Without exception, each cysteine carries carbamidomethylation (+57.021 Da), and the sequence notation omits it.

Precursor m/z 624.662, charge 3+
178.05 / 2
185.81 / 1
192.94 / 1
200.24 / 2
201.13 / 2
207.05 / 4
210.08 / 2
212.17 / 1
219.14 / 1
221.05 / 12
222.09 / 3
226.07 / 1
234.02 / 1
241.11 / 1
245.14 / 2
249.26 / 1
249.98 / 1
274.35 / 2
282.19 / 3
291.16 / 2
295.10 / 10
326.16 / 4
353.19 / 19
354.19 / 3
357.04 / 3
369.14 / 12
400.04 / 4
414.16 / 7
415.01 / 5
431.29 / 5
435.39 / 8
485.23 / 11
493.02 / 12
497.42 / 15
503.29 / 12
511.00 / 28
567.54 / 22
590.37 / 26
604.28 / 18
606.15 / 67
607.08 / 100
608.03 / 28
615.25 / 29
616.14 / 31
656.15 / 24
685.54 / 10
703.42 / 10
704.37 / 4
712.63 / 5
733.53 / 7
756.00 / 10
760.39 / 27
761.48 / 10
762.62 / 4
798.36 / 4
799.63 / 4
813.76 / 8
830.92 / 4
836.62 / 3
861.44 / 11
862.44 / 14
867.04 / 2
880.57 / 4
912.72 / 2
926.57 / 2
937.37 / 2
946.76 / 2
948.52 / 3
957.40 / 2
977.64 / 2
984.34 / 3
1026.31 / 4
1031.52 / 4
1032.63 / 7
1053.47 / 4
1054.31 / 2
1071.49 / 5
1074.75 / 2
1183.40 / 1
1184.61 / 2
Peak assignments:
326.16  a3
354.19  b3
431.29  y9++
485.23  y5-H2O
497.42  b10-H2O++
503.29  y5
590.37  y6
685.54  b14++
703.42  y7
704.37  y7 isotope
760.39  y8
761.48  y8 isotope
861.44  y9
Rank 1: ESHVVASSTLTGISPTSAK, probable, 90%
Elemental formula: C79H134N22O30
Theoretical neutral mass: 1870.9636 Da
Cleavages seen: 6 of 18
Precursor neutral mass: 1870.964 Da

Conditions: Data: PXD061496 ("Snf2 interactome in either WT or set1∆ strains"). The specimen is from Saccharomyces cerevisiae. Recorded for this sample: material: Snf2-GFP affinity purification; extract: GFP nanobody pull-down, in-gel trypsin digest. The digesting enzyme was trypsin. These spectra were measured on Orbitrap Fusion. Expect fragment mass errors of up to 0.5 m/z.